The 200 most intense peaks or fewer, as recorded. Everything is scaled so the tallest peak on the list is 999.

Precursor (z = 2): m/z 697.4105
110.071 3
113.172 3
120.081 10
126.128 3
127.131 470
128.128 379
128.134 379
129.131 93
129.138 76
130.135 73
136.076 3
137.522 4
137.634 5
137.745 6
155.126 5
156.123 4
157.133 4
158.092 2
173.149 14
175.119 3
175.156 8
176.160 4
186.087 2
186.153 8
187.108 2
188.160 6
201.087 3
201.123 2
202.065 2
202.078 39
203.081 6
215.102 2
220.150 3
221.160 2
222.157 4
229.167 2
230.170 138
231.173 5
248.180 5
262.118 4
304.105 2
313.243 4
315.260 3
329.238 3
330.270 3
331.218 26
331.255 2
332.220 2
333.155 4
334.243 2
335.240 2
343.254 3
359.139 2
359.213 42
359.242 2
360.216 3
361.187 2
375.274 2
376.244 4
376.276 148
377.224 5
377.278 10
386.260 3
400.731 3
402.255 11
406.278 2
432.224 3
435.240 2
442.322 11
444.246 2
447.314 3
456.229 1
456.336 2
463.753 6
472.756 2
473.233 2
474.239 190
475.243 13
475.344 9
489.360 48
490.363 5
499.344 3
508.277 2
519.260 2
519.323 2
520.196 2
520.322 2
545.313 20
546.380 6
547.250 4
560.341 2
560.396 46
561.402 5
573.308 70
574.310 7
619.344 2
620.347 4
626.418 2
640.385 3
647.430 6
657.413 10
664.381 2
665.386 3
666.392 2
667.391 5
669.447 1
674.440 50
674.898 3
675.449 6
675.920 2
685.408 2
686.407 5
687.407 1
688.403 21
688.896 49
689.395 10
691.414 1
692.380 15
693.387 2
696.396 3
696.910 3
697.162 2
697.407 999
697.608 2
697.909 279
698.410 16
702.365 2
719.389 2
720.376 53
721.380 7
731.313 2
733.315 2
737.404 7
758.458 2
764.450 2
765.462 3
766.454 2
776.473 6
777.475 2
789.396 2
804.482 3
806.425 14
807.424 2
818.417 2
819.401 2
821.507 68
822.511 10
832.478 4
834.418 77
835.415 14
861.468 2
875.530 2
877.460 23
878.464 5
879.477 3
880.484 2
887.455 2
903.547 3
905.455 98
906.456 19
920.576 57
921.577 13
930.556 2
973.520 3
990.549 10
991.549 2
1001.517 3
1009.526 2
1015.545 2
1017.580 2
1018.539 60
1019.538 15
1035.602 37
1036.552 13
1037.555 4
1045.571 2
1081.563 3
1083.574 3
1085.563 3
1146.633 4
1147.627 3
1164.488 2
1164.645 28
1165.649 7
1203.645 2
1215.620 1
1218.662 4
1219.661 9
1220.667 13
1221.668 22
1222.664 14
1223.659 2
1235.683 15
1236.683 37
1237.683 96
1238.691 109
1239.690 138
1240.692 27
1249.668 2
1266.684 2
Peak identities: 376.28 = y_1 | 489.36 = y_2 | 560.40 = y_3 | 674.44 = y_4 | 821.51 = y_5 | 920.58 = y_6 | 1035.60 = y_7 | 359.21 = b_1 | 474.24 = b_2 | 573.31 = b_3 | 720.38 = b_4 | 834.42 = b_5 | 905.46 = b_6 | 1018.54 = b_7 | 657.41 = y_4-NH3 | 804.48 = y_5-NH3 | 903.55 = y_6-NH3 | 456.23 = b_2-H2O | 702.37 = b_4-H2O | 1001.52 = b_7-NH3 | 331.22 = a_1 | 545.31 = a_3 | 692.38 = a_4 | 806.43 = a_5 | 877.46 = a_6 | 990.55 = a_7 | 688.40 = parent-H2O 2+ | 688.90 = parent-NH3 2+ | 697.41 = parent 2+ | 158.09 = int. NA-CO | 186.09 = int. NA | 187.11 = int. DV-CO | 215.10 = int. DV | 262.12 = int. FN | 333.16 = int. FNA | 361.19 = int. VFN | 432.22 = int. VFNA | 120.08 = imm(F) | 230.17 = cleaved tag | 126.13 = reporter ion | 127.13 = reporter ion | 128.13 = reporter ion | 128.13 = reporter ion | 129.13 = reporter ion | 129.14 = reporter ion | 130.14 = reporter ion | 231.17 = cleaved tag M+1 | 332.22 = a_1 M+1 | 360.22 = b_1 M+1 | 377.28 = y_1 M+1 | 475.24 = b_2 M+1 | 490.36 = y_2 M+1 | 561.40 = y_3 M+1 | 574.31 = b_3 M+1 | 675.45 = y_4 M+1 | 689.40 = parent-NH3 2+ M+1 | 693.39 = a_4 M+1 | 697.91 = parent 2+ M+1 | 698.41 = parent 2+ M+2 | 721.38 = b_4 M+1 | 807.42 = a_5 M+1 | 822.51 = y_5 M+1 | 835.42 = b_5 M+1 | 878.46 = a_6 M+1 | 906.46 = b_6 M+1 | 921.58 = y_6 M+1 | 991.55 = a_7 M+1 | 1019.54 = b_7 M+1
Best candidate: (tmt)-EDVFNAIK(tmt) - 0.99
Molecular formula: C58[13C]8H106N12[15N]2O18
Precursor mass error: +3.3 ppm
Observed mass: 1392.806 Da
Order taken from the database: none

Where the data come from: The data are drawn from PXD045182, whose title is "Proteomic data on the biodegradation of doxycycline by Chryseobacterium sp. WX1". The origin of the sample is Chryseobacterium sp. P567. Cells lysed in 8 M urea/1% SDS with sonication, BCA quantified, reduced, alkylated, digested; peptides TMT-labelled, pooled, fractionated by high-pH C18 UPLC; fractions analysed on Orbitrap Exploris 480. The sample: strain: WX1; material: cells; time: 24 h; medium: doxycycline degradation medium. The digestion used trypsin. Measured on Orbitrap Exploris 480 (HCD).